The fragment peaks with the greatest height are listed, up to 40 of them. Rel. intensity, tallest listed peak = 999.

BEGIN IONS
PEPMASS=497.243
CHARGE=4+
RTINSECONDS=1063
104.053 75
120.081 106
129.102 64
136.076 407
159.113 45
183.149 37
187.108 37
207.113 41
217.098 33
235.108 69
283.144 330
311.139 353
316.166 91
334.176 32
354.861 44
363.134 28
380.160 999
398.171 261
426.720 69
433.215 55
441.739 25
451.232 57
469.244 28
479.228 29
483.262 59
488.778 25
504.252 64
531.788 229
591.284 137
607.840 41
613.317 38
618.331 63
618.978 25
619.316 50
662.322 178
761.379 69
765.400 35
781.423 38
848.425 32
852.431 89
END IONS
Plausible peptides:
  MGNKESNYPLSFGKGSNR (prob. 90%)
Chemical formula: C84H132N26O28S
Bond coverage: 8 of 17
Species: Akkermansia muciniphila
Observed mass: 1984.943 Da
Residues the ladder does not order: G2-N7, G13-K14, G15-R18
Peak identities:
433.215: y4
618.331: y6
765.400: y7
852.431: y8
426.720: y8++
483.262: y9++
531.788: y10++
354.861: y10+++
613.317: y11++
618.978: y17+++
104.053: imm(M)
120.081: imm(F)
136.076: imm(Y)
619.316: y17+++ iso1

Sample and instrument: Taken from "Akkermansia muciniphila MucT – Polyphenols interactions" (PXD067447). The sample derives from Akkermansia muciniphila ATCC BAA-835. Conditions of this sample: strain: MucT (ATCC BAA-835); material: cells; medium: basal medium; treatment: vehicle control; time: 12 h. The protein sample was treated with trypsin for digestion. Run on Orbitrap Exploris 480, fragmented with HCD.